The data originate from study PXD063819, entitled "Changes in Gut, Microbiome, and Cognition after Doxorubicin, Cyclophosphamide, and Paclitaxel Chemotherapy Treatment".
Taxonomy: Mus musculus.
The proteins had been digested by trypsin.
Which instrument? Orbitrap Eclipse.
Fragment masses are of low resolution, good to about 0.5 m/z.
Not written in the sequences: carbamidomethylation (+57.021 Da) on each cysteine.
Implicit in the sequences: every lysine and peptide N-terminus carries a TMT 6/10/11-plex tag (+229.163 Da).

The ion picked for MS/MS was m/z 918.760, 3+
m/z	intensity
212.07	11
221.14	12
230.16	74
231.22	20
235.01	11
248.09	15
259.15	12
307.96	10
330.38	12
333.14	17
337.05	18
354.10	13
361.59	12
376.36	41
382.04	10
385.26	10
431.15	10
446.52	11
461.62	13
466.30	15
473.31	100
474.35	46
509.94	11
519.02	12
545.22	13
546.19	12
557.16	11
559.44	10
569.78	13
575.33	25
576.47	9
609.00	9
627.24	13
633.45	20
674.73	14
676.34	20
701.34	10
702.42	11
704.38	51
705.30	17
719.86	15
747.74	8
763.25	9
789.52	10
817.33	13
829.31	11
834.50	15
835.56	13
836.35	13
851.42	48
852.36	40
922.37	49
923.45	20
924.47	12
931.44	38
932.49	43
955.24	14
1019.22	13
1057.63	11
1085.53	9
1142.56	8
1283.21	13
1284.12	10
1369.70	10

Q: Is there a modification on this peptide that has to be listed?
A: Yes, list oxidation on M13.

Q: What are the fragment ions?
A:
mz,ion
376.36,y1
473.31,y2
633.45,y3
834.50,y5
931.44,y6
466.30,y6(2+)
575.33,b3
704.38,b4
851.42,b5
922.37,b6
1085.53,b7
1142.56,b8
817.33,y5-NH3
1369.70,b11-H2O
333.14,a1
676.34,a4
576.47,b3 M+1
705.30,b4 M+1
923.45,b6 M+1

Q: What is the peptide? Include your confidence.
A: MITEFAYGTGSCM(ox)EPSNCPK
Match probability: 99%
Other contenders: none close

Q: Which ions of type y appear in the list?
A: y1, y2, y3, y5 and y6.

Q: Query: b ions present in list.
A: b3, b4, b5, b6, b7 and b8.

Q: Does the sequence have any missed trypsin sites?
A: No, none.